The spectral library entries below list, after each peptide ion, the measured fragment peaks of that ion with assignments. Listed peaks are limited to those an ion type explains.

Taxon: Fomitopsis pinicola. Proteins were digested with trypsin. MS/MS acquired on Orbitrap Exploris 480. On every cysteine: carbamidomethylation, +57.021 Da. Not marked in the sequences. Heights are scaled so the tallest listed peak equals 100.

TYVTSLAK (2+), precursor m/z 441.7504
m=129.10 i=32.6 y1-H2O; m=136.08 i=43.9 Imm-Y; m=147.11 i=14.4 y1;
m=201.12 i=10.2 y2-NH3; m=218.15 i=14.6 y2; m=237.12 i=100.0 a2;
m=265.12 i=15.9 b2; m=418.27 i=12.7 y4; m=519.31 i=16.5 y5;
m=618.39 i=35.3 y6
Reliability: 99%

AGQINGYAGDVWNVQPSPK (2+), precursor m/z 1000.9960
m=129.07 i=18.0 b2; m=229.13 i=15.0 a3; m=244.17 i=39.9 y2;
m=257.12 i=100.0 b3; m=370.21 i=12.8 b4; m=410.24 i=15.5 y4-H2O;
m=428.25 i=76.0 y4; m=524.25 i=19.8 b6-NH3; m=539.28 i=30.6 y5-NH3;
m=556.31 i=16.3 y5; m=655.37 i=15.8 y6; m=955.49 i=22.6 y8;
m=1054.57 i=25.3 y9; m=1226.61 i=51.1 y11; m=1297.66 i=52.1 y12;
m=1298.65 i=54.8 y12 M+1; m=1517.74 i=37.6 y14; m=1631.78 i=42.0 y15;
m=1632.78 i=47.2 y15 M+1
Reliability: 99%

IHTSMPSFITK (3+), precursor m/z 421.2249
m=120.08 i=90.1 Imm-F; m=129.10 i=41.4 y1-H2O; m=130.09 i=33.1 y1-NH3;
m=147.11 i=52.9 y1; m=223.16 i=27.4 a2; m=230.15 i=21.8 y2-H2O;
m=248.16 i=71.4 y2; m=251.15 i=100.0 b2; m=314.15 i=30.5 internal PSF-H2O;
m=332.16 i=48.9 internal PSF; m=346.70 i=36.4 y6²⁺; m=352.19 i=24.2 b3;
m=361.25 i=30.9 y3; m=439.23 i=46.3 b4; m=508.32 i=23.0 y4;
m=570.27 i=18.9 b5; m=595.34 i=19.5 y5; m=692.40 i=23.7 y6
Reliability: 99%

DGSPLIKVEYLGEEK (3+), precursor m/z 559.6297
m=129.10 i=100.0 y1-H2O; m=130.09 i=20.7 y1-NH3; m=136.08 i=47.8 Imm-Y;
m=143.12 i=9.8 internal LG-CO; m=145.06 i=22.1 a2; m=147.11 i=31.2 y1;
m=171.11 i=9.7 internal LG; m=173.06 i=63.2 b2; m=183.15 i=51.7 internal PL-CO;
m=211.14 i=73.5 internal PL; m=232.09 i=21.6 a3; m=242.08 i=12.7 b3-H2O;
m=242.19 i=13.1 internal IK; m=258.15 i=13.0 y2-H2O; m=260.09 i=21.7 b3;
m=276.16 i=25.0 y2; m=324.23 i=16.0 internal PLI; m=462.22 i=42.6 y4;
m=473.27 i=34.6 y12³⁺; m=547.79 i=15.6 y9²⁺; m=575.30 i=37.6 y5;
m=604.34 i=13.7 y10²⁺; m=709.41 i=41.1 y12²⁺; m=738.37 i=22.6 y6;
m=849.40 i=9.8 y7-H2O; m=867.41 i=29.9 y7; m=966.48 i=53.7 y8;
m=1094.58 i=36.4 y9; m=1207.66 i=20.2 y10
Reliability: 99%